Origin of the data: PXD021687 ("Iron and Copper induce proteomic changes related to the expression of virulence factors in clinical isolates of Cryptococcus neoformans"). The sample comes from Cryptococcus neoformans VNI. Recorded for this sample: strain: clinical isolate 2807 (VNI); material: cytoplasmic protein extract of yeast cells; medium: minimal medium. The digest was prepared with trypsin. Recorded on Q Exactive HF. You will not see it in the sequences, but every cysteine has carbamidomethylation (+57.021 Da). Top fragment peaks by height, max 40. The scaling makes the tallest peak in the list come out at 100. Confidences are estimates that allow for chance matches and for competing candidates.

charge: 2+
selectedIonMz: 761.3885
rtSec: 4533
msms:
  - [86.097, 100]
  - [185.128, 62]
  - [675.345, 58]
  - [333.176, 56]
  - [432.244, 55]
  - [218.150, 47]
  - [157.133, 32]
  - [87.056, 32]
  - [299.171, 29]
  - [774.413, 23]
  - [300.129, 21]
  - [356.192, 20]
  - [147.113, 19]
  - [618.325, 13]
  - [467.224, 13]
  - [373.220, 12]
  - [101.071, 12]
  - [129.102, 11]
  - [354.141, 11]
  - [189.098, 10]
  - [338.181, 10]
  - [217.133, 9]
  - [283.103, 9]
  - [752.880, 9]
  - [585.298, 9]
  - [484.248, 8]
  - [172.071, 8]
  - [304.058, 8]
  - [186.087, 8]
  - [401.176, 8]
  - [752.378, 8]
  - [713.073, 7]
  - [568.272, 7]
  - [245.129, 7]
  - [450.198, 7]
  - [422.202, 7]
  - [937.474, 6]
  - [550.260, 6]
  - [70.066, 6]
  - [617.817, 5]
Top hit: LANGQTYVGWVDAK
Assignment confidence: 99%
Elemental formula: C69H104N18O21
Theoretical neutral mass: 1520.7623 Da
Precursor error: +0.1 ppm
Backbone bonds with an ion: 12 of 13
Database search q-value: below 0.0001
From protein: Fatty acid synthase subunit alpha, fungi type (CNAG_02100, J9VSX5)
Protein positions: 635-648
Observed mass: 1520.762 Da
Residues whose order the peaks leave open: L1-A2
Peak assignments: imm. L/I (86.097); imm. N (87.056); imm. Q (101.071); y1-H2O (129.102); y1 (147.113); a2 (157.133); int(NG) (172.071); b2 (185.128); int(AN) (186.087); y2 (218.150); b3 (299.171); int(NGQ) (300.129); y3 (333.176); b4-H2O (338.181); b4 (356.192); int(NGQT) (401.176); y4 (432.244); int(GQTY) (450.198); b5-NH3 (467.224); b5 (484.248); b6-NH3 (568.272); b6 (585.298); y5 (618.325); y6 (675.345); precursor-H2O²⁺ (752.378); precursor-NH3²⁺ (752.880); y7 (774.413); y8 (937.474)